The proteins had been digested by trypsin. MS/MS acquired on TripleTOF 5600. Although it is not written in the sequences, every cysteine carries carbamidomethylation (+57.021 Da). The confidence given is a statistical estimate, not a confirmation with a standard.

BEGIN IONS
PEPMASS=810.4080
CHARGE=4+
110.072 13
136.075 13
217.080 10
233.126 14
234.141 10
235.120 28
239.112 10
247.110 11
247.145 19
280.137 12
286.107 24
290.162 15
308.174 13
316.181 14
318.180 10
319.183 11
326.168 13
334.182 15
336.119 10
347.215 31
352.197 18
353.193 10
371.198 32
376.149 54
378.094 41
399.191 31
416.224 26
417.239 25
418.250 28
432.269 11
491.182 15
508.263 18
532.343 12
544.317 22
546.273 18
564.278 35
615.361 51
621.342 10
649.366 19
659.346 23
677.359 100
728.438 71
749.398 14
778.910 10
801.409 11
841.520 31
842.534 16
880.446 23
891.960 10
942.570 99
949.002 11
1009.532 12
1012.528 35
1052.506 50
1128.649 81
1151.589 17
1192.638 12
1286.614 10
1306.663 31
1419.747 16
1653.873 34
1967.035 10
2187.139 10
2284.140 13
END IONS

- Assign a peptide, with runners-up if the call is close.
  {"HTLPDLPYDYGALEPHINAQIMQLHHSK": 0.99}

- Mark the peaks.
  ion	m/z
b6	677.359
internal-PYD	376.149
b9	1052.506
y18++	1012.528
b5	564.278
y14	1653.873
y3	371.198
y11	1306.663
internal-PH	235.120
b6-H2O	659.346
y7	880.446
a6	649.366
b5-H2O	546.273
y4	508.263
b3	352.197
y20++	1151.589
y12	1419.747
b3-H2O	334.182
y6	749.398
imm(H)	110.072
imm(Y)	136.075
y20-H2O	2284.140
y10	1192.638
internal-DYG	336.119
y3-H2O	353.193
y5	621.342
y13++	778.910
y15++	891.960
y19	2187.139
y17	1967.035
y2	234.141
b2	239.112

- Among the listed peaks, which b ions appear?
  b2, b3, b5, b6 and b9.